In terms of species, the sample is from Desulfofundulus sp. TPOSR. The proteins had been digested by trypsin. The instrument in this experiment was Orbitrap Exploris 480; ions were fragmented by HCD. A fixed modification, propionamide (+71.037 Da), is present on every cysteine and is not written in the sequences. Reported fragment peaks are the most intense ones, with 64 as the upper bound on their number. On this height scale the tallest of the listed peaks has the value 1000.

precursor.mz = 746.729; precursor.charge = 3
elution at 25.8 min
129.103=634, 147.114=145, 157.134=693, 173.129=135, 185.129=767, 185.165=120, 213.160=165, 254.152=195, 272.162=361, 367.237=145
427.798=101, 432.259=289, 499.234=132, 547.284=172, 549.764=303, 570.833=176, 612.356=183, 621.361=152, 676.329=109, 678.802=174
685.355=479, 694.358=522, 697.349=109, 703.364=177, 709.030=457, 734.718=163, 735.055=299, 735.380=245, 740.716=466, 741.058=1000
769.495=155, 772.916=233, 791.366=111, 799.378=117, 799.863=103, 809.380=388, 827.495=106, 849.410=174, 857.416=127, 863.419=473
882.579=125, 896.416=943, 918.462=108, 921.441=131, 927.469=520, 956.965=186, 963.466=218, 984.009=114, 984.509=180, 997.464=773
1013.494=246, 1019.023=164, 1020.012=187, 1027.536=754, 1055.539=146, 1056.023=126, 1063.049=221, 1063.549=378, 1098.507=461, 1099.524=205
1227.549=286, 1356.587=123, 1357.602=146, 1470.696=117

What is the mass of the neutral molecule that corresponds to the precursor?
Result 2237.165 Da; calc: (m/z − 1.00728) × 3.

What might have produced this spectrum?
IASIKKQIEETTSDFDREK [99%]

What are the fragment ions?
p-NH3+++ at 741.058; y7 at 896.416; y8 at 997.464; b2 at 185.129; y17++ at 1027.536; a2 at 157.134; y1-H2O at 129.103; y5 at 694.358; y15++ at 927.469; y17+++ at 685.355; y14++ at 863.419; p-H2O+++ at 740.716; y9 at 1098.507; y18+++ at 709.030; y6 at 809.380; y18++ iso1 at 1063.549; b3 at 272.162; y9++ at 549.764; y3 at 432.259; y10 at 1227.549; b14++ at 772.916; y18++ at 1063.049; b3-H2O at 254.152; b11-H2O++ at 612.356; y16++ iso1 at 984.509; b10++ at 570.833; y11++ at 678.802; y4 at 547.284; y17-NH3++ at 1019.023; b7 at 769.495; b11++ at 621.361; y11 iso1 at 1357.602; b4-H2O at 367.237; y1 at 147.114; y8++ at 499.234; b8 at 882.579; y11 at 1356.587; y13++ at 799.378; y16++ at 984.009; y6-H2O at 791.366; y15-H2O++ at 918.462